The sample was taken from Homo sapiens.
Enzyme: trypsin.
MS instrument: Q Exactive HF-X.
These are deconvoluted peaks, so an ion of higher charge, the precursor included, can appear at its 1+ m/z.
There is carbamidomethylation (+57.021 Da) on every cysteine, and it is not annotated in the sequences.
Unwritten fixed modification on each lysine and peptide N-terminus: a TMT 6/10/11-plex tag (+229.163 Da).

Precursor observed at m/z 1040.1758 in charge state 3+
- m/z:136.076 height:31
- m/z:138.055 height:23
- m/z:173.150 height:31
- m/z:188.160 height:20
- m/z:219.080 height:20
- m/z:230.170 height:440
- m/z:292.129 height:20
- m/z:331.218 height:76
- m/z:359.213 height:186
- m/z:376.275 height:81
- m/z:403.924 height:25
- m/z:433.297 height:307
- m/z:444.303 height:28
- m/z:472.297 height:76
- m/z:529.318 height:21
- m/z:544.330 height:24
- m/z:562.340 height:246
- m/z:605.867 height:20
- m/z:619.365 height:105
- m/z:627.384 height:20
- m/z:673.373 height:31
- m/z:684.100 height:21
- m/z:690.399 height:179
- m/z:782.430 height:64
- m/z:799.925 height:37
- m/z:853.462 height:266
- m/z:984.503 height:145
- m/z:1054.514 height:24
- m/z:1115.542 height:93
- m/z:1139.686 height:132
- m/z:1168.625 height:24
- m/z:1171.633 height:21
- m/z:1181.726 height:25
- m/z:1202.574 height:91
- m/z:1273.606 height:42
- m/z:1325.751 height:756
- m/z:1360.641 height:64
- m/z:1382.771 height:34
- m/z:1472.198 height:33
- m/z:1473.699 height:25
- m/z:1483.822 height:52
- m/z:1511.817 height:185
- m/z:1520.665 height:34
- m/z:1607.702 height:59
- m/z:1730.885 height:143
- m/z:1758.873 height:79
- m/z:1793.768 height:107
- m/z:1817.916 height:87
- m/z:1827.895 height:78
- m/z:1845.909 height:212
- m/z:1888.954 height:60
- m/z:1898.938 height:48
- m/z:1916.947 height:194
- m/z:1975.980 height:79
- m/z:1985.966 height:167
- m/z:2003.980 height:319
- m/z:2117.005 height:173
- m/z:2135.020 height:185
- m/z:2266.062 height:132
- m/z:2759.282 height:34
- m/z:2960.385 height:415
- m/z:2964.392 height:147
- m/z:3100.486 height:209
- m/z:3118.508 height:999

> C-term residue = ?
K, that is, lysine.

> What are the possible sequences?
* ELFYKADGESCSASMMYQEGK 99%

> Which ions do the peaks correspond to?
136.076 Y immonium; 219.080 int. SM; 230.170 intact tag; 292.129 int. YQ; 331.218 a1; 359.213 b1; 376.275 y1; 433.297 y2; 444.303 a2; 472.297 b2; 544.330 y3-H2O; 562.340 y3; 605.867 b6++; 619.365 b3; 673.373 y4-NH3; 690.399 y4; 782.430 b4; 799.925 b10++; 853.462 y5; 984.503 y6; 1115.542 y7; 1139.686 b5; 1202.574 y8; 1273.606 y9; 1325.751 b7; 1360.641 y10; 1382.771 b8; 1483.822 a9; 1511.817 b9; 1520.665 y11; 1607.702 y12; 1730.885 a11; 1758.873 b11; 1793.768 y14; 1817.916 a12; 1827.895 b12-H2O; 1845.909 b12; 1888.954 a13; 1898.938 b13-H2O; 1916.947 b13; 1975.980 a14; 1985.966 b14-H2O; 2003.980 b14; 2117.005 b15-H2O; 2135.020 b15; 2266.062 b16; 3118.508 prec

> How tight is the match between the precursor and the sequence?
The theoretical m/z is 1040.1761, which gives an error of -0.3 ppm.